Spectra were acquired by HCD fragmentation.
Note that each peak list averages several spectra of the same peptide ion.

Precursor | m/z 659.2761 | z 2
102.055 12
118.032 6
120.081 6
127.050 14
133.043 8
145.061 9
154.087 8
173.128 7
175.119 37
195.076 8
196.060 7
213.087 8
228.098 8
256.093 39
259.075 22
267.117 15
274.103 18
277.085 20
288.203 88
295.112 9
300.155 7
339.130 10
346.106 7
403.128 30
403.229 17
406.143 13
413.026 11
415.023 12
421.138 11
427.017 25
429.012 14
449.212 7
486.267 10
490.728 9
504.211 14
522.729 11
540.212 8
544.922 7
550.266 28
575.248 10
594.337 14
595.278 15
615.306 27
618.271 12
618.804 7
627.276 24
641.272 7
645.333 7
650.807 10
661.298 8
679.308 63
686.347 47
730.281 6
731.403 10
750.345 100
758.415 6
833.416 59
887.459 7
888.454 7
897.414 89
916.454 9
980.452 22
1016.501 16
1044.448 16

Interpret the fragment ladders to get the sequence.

Precursor record: m/z 659.2761 | charge 2+ | neutral mass 1316.538 Da.

y series read C-terminus first; origin at water plus a proton (19.018):
y1 175.119: +156.101 = R
y2 288.203: +113.084 = L/I
y3 403.229: +115.026 = D
y4 550.266: +147.037 = M(+15.99)
y5 679.308: +129.042 = E
y6 750.345: +71.037 = A
y7 897.414: +147.069 = F
y8 1044.448: +147.034 = M(+15.99)
Last y ion to whole peptide (MH+): 273.10 = possibly S + W

Reading from the N-terminal end, the b series starts at a proton (1.007):
b2 145.061: +144.054 = possibly G + S
b3 274.103: +129.042 = E
b4 421.138: +147.035 = M(+15.99)

Sequence with mass gaps: {144.054}EM(ox)FAEM(ox)DLR. L is written for L/I.

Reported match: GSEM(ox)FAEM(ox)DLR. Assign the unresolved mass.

GS weighs 144.053, for the gap of 144.054.
The whole peptide comes to 1316.538 Da, against 1316.538 measured.

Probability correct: 0.99
Peak annotations: 175.119: y1, 288.203: y2, 403.229: y3, 550.266: y4, 679.308: y5, 750.345: y6, 897.414: y7, 449.212: y7++, 1044.448: y8, 522.729: y8++, 145.061: b2, 274.103: b3, 421.138: b4, 486.267: y4-CH4SO, 615.306: y5-CH4SO, 661.298: y5-H2O, 686.347: y6-CH4SO, 833.416: y7-CH4SO, 980.452: y8-CH4SO, 490.728: y8-CH4SO++, 127.050: b2-H2O, 256.093: b3-H2O, 403.128: b4-H2O, 504.211: b5-CH4SO, 575.248: b6-CH4SO, 627.276: precursor-CH4SO++, 259.075: int. EM(ox)-H2O, 267.117: int. M(ox)F-CO, 277.085: int. EM(ox), 295.112: int. M(ox)F, 102.055: imm E, 120.081: imm F